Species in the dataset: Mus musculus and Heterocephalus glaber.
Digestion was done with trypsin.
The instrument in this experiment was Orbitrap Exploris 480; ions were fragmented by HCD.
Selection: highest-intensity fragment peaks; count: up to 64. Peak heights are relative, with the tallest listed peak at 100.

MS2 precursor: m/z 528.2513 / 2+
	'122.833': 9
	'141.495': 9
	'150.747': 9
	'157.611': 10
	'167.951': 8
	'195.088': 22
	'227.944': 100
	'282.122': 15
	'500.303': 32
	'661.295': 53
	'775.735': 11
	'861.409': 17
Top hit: GHSIPEC(+57.02)QK 90%
Mods: carbamidomethylation on C7
Elemental formula: C43H70N14O15S
Calculated monoisotopic mass: 1054.4866 Da
Intensity explained: 37%
Backbone bonds with an ion: 3 of 8
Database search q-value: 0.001
Precursor neutral mass: 1054.488 Da
Fragment annotation: y5 (661.295), b2 (195.088), y7 (861.409), b3 (282.122)